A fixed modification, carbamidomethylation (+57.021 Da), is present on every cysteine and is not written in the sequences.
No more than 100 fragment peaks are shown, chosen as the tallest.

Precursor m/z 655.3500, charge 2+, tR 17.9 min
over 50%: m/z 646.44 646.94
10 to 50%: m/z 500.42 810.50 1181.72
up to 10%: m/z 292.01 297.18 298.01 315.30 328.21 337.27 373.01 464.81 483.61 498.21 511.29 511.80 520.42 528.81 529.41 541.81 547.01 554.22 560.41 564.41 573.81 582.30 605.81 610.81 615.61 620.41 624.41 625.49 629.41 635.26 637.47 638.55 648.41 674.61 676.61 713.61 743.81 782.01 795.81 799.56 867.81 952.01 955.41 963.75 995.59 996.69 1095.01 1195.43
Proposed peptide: GPVTRPSDGKPAK [0.99]
Molecular formula: C56H96N18O18; Calculated mass: 1308.7150 Da; Intensity explained: 45%; Bonds covered: 4 of 12; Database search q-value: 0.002; Protein match: Quinone interacting membrane bound oxidoreductase, subunit B (qmoB, A0A975GFQ6); Protein's organism: Desulfonema limicola; Neutral mass: 1308.685 Da; Order not shown by the fragments: G1-V3, T4-R5, P6-D8, G9-K10, P11-K13
Fragment matches: y3 at 315.30, y5 at 500.42, y8 at 799.56, y10²⁺ at 528.81, b5 at 511.29, b8 at 810.50, b10 at 995.59, y3-H2O at 297.18, b4-H2O at 337.27, precursor-H2O²⁺ at 646.44

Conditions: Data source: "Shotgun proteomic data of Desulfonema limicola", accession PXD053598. Source organism: Desulfonema limicola str. Jadebusen. Conditions of this sample: strain: Jadebusen; material: cells; extract: whole-cell urea/thiourea lysate, tryptic in-solution digest (shotgun). The protease used was trypsin. The experiment used Bruker Daltonics amaZon series as its mass spectrometer. MS2 resolution: low (0.5 m/z tolerance).